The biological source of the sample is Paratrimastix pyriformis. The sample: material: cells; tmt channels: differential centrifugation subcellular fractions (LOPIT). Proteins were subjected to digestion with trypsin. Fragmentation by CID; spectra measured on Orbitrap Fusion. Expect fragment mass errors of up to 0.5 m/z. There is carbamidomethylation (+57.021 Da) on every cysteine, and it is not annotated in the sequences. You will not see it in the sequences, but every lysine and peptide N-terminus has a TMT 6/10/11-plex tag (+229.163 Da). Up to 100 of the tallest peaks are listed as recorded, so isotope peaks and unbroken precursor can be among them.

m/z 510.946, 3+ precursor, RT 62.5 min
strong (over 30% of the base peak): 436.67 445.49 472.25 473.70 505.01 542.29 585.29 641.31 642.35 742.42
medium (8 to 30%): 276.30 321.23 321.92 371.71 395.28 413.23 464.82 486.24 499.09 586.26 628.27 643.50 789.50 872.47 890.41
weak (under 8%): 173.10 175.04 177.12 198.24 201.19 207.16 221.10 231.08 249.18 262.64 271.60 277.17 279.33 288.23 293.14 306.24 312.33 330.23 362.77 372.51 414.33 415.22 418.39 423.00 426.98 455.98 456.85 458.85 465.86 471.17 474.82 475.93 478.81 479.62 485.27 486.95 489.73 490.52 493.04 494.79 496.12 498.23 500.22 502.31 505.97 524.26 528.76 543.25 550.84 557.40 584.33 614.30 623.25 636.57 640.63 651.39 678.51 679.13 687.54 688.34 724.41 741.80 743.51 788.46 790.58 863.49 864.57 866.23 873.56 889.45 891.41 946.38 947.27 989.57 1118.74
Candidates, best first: {"AGGGIGFTVEHTR": "99%"}
Elemental formula: C64[13C]4H108N19[15N]O20; Theoretical neutral mass: 1529.8153 Da; Share of listed intensity explained: 79%; Bond coverage: 10 of 12; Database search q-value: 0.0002; Protein match: Probable imidazolonepropionase (PAPYR_72, A0ABQ8UUS8); Taxon: Paratrimastix pyriformis; Neutral mass: 1529.816 Da; Order not fixed by the main ion series: A1-G3
Ions assigned:
175.04,y1
276.30,y2
321.23,y5++
321.92,b6++
330.23,a2
371.71,y6++
395.28,b7++ or y3-H2O
413.23,y3
414.33,y3 isotope
415.22,b3
445.49,y7++
464.82,y8-H2O++
472.25,b4
473.70,y8++
486.24,b9-H2O++
505.01,precursor-H2O+++
524.26,y4-H2O
542.29,y4
543.25,y4 isotope
557.40,a5
585.29,b5
586.26,b5 isotope
628.27,b11++
641.31,y5
642.35,b6
643.50,b6 isotope
724.41,y6-H2O
742.42,y6
743.51,y6 isotope
789.50,b7
790.58,b7 isotope
872.47,b8-H2O or y7-NH3
889.45,y7
890.41,b8
891.41,b8 isotope
946.38,y8
947.27,y8 isotope
989.57,b9
1118.74,b10